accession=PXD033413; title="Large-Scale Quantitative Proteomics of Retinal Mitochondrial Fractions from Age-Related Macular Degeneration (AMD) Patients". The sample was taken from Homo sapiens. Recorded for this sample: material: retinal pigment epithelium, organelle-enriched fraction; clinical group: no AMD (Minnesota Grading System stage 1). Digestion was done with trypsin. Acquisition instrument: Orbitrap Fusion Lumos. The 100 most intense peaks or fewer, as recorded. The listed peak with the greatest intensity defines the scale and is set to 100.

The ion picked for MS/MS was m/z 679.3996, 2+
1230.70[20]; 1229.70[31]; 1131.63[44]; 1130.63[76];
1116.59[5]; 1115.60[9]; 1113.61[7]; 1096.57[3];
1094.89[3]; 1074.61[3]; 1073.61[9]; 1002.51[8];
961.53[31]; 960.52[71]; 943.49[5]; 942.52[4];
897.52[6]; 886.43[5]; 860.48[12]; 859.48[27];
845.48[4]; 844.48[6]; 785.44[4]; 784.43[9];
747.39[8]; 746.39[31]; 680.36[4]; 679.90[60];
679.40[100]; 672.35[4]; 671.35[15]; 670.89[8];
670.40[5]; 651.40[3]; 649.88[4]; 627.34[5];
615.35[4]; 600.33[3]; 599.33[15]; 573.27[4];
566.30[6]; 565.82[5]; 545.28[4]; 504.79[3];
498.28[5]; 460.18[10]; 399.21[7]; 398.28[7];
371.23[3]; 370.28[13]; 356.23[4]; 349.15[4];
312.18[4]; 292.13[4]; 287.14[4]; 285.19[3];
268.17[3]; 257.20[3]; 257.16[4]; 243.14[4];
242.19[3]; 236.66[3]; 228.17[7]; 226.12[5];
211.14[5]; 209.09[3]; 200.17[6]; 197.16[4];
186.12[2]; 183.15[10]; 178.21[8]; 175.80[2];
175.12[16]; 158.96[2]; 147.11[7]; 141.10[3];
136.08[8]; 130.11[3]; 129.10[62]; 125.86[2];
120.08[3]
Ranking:
- KVGITLFTVSHR (99%)
Mods: none
Chemical formula: C62H104N18O16
Calculated monoisotopic mass: 1356.7878 Da
Precursor error: -2.3 ppm
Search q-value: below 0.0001
Measured neutral mass: 1356.785 Da
Residues the ladder does not order: none
Peak annotations:
175.12	y1 +R
312.18	y2 +H
399.21	y3 +S
498.28	y4 +V
599.33	y5 +T
746.39	y6 +F
859.48	y7 +L
960.52	y8 +T
1073.61	y9 +I
1130.63	y10 +G
565.82	y10^2
1229.70	y11 +V
615.35	y11^2
228.17	b2 +KV
285.19	b3 +G
398.28	b4 +I
942.52	y8-H2O
1113.61	y10-NH3
211.14	b2-NH3
268.17	b3-NH3
200.17	a2
257.20	a3
370.28	a4
670.89	parent-NH3^2
679.40	parent^2
371.23	int VGIT
120.08	immonium F
600.33	y5 13C
679.90	parent^2 13C
747.39	y6 13C
860.48	y7 13C
961.53	y8 13C
1074.61	y9 13C
1131.63	y10 13C
1230.70	y11 13C